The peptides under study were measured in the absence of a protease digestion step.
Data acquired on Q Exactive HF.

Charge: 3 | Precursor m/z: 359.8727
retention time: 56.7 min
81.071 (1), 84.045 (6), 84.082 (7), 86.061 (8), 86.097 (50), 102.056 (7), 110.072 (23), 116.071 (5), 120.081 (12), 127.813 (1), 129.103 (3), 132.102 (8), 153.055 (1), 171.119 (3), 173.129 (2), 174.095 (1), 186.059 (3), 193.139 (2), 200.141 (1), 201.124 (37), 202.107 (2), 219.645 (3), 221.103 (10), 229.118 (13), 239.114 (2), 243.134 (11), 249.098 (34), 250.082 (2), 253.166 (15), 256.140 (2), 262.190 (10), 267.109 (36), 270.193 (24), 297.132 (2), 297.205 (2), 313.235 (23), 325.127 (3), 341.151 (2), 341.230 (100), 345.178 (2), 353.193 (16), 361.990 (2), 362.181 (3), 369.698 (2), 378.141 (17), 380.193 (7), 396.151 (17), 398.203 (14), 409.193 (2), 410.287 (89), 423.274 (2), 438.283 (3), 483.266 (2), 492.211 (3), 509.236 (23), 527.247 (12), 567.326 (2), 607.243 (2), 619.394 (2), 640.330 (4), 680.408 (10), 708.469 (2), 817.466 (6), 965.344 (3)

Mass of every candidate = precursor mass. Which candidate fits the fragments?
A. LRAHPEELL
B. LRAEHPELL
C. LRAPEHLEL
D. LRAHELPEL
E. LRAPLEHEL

E fits best. Compare the matched b and y ions: 4 for A, 4 for B, 9 for C, 5 for D and 11 for E.

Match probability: 0.99
Marked peaks: 84.045: imm. E-H2O, 86.097: imm. L/I, 102.056: imm. E, 110.072: imm. H, 132.102: y1, 171.119: b3++, 219.645: b4++, 239.114: int(EH-CO), 243.134: y2-H2O, 249.098: int(EH-H2O), 253.166: b2-NH3, 267.109: int(EH), 270.193: b2, 313.235: a3, 341.230: b3, 378.141: int(EHE-H2O), 380.193: y3-H2O, 396.151: int(EHE), 398.203: y3, 410.287: a4, 438.283: b4, 509.236: y4-H2O, 527.247: y4, 640.330: y5, 680.408: b6, 817.466: b7